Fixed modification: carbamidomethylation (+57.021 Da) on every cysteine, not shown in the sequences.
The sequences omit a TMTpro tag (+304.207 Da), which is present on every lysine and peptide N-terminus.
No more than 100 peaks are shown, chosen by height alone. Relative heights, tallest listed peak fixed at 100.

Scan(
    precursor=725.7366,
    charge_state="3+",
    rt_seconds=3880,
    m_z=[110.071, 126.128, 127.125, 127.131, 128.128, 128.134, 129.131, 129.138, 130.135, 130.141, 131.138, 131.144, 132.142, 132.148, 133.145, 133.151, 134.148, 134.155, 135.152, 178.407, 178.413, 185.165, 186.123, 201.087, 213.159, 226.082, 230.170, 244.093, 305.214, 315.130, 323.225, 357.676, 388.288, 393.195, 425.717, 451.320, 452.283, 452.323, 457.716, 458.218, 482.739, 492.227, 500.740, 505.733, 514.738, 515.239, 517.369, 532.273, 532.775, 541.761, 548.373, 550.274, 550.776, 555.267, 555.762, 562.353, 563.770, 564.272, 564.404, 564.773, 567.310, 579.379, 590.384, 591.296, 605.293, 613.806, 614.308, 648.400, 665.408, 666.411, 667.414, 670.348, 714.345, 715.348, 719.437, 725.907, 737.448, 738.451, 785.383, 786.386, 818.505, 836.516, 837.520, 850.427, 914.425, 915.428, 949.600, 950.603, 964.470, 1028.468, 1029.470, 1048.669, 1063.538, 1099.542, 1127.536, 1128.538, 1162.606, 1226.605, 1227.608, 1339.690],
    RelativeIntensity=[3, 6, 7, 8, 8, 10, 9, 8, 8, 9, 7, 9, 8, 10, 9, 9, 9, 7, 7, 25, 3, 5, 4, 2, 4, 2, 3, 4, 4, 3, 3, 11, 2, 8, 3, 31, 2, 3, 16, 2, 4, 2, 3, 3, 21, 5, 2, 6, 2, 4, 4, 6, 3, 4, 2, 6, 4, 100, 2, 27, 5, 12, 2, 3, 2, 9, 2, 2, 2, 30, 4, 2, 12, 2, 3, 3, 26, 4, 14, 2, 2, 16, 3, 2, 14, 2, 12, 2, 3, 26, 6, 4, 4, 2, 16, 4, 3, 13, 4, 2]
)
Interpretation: FDM[Oxidation]AENVVIVASQK
Posterior probability: 99%
Next best: -
Modifications: oxidation on M3 | Theoretical neutral mass: 2174.1902 Da | Explained intensity: 60% | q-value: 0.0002 | Organism: Homo sapiens | Precursor neutral mass: 2174.188 Da | Residues whose order the peaks leave open: none
Fragment matches: 451.320 is y1, 666.411 is y3, 737.448 is y4, 1028.468 is b6, 1127.536 is b7, 836.516 is y5, 785.383 is b4, 914.425 is b5, 1226.605 is b8, 714.345 is b3, 579.379 is y2, 949.600 is y6, 128.134 is tag reporter, 132.148 is tag reporter, 133.151 is tag reporter, 131.144 is tag reporter, 133.145 is tag reporter, 130.141 is tag reporter, 129.131 is tag reporter, 134.148 is tag reporter, 132.142 is tag reporter, 129.138 is tag reporter, 127.131 is tag reporter, 130.135 is tag reporter, 128.128 is tag reporter, 127.125 is tag reporter, 134.155 is tag reporter, 135.152 is tag reporter, 131.138 is tag reporter, 1029.470 is b6 13C, 126.128 is tag reporter, 562.353 is y2-NH3, 567.310 is b2, 185.165 is VI-CO internal, 213.159 is VI internal, 1048.669 is y7, 1227.608 is b8 13C, 305.214 is intact tag, 1128.538 is b7 13C, 1063.538 is b7-CH4SO, 667.414 is y3 13C, 244.093 is EN internal, 738.451 is y4 13C, 964.470 is b6-CH4SO, 1162.606 is b8-CH4SO, 315.130 is AEN internal, 719.437 is y4-H2O, 452.323 is y1 13C, 837.520 is y5 13C, 226.082 is EN-H2O internal, 915.428 is b5 13C, 786.386 is b4 13C, 1339.690 is b9, 648.400 is y3-H2O, 950.603 is y6 13C, 715.348 is b3 13C, 452.283 is b1, 201.087 is AE internal, 1099.542 is a7, 850.427 is b5-CH4SO, 818.505 is y5-H2O

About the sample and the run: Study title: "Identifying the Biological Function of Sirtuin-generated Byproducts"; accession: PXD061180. The sample material stems from Homo sapiens. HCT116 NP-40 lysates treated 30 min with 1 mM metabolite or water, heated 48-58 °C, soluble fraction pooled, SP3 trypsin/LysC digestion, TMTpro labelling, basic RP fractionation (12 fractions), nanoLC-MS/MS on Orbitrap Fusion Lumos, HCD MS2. Sample conditions: strain: HCT116; material: cell lysate; extract: soluble fraction after 48-58 °C heat gradient; multiplexed treatments: water control, O-acetyl-ADP-ribose, ADP-ribose, nicotinamide, NAD, AMP (1 mM each). Peptides were generated by digestion with trypsin. Spectra were acquired by HCD fragmentation; the instrument was Orbitrap Fusion Lumos.